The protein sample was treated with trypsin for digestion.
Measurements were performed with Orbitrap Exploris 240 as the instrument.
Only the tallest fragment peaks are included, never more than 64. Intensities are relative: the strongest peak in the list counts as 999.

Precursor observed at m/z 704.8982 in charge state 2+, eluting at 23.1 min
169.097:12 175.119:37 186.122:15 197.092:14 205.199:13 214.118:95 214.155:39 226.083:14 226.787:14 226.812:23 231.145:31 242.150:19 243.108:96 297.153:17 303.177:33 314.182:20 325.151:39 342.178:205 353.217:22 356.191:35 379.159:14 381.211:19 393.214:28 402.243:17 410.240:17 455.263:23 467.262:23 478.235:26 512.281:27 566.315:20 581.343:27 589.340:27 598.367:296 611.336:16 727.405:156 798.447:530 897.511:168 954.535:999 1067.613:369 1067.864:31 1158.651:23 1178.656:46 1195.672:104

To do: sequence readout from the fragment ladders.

The neutral mass calculated from the precursor m/z 704.8982 and charge 2+ is 1407.782 Da.

y ions in order from the C-terminus, measured from water plus a proton (19.018):
y1 175.119: +156.101 = R
y2 303.177: +128.058 = Q
y3 402.243: +99.066 = V
y5 598.367: +196.124 = tentatively P + V, order unknown
y6 727.405: +129.038 = E
y7 798.447: +71.042 = A
y8 897.511: +99.064 = V
y9 954.535: +57.024 = G
y10 1067.613: +113.078 = L/I
y11 1195.672: +128.059 = Q
Whole peptide (MH+) minus the last y ion: 213.12 = tentatively G + R, or N + V, order unknown

The b series goes from the N-terminus, and its starting value is a proton (1.007):
b2 214.118: +213.111 = tentatively G + R, or N + V, order unknown
b3 342.178: +128.060 = Q
b4 455.263: +113.085 = L/I
b5 512.281: +57.018 = G

That gives [213.111 Da]QLGVAE[196.124 Da]VQR; these steps do not settle the rest. L = Leu or Ile.

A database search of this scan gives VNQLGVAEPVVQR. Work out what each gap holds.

VN accounts for the 213.111 gap (calc. 213.111).
PV accounts for the 196.124 gap (calc. 196.121).
The peptide's calculated mass is 1407.783 Da.

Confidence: almost certain, 99%
What each peak is: 175.119 = y(1); 186.122 = a(2); 197.092 = b(2)-NH3; 214.118 = b(2); 214.155 = int QL-CO; 242.150 = int QL; 243.108 = int NQ; 303.177 = y(2); 314.182 = a(3); 325.151 = b(3)-NH3; 342.178 = b(3); 356.191 = int NQL; 402.243 = y(3); 455.263 = b(4); 512.281 = b(5); 581.343 = y(5)-NH3; 589.340 = y(11)-H2O^2; 598.367 = y(5); 727.405 = y(6); 798.447 = y(7); 897.511 = y(8); 954.535 = y(9); 1067.613 = y(10); 1178.656 = y(11)-NH3; 1195.672 = y(11)